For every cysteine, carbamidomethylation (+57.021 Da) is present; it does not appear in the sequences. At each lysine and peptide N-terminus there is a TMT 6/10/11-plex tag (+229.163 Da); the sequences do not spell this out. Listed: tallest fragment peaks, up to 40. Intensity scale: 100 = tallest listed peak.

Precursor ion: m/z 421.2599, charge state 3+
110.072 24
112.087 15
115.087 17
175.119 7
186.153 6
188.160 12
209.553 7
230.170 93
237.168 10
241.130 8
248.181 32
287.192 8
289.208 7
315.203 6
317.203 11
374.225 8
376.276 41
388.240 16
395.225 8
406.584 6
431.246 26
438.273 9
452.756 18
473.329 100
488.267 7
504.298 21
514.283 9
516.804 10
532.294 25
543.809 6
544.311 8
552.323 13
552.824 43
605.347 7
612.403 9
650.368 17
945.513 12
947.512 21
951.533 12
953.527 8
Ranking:
1. GSGTTRPK, 0.99
Modified residues: only the fixed ones
Formula: C48[13C]8H98N14[15N]2O16
Precursor error: +1.8 ppm
Matched intensity: 52%
Bonds covered: 6 of 7
Species: Homo sapiens
Neutral mass: 1260.758 Da
Residues the ladder does not order: T5-R6
What each peak is:
- 376.276: y1
- 473.329: y2
- 237.168: y2^2
- 287.192: b1
- 374.225: b2
- 431.246: b3
- 532.294: b4
- 395.225: b6^2
- 612.403: y3-NH3
- 514.283: b4-H2O
- 504.298: a4
- 112.087: Imm-R-NH3
- 230.170: intact tag

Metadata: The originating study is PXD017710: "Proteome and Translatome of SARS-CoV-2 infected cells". The sample material stems from Homo sapiens. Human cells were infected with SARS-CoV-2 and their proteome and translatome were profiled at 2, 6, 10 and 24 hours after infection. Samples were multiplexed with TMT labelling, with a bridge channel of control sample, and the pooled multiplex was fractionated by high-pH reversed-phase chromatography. The protease used was trypsin. Acquisition details: instrument Q Exactive HF, fragmentation HCD.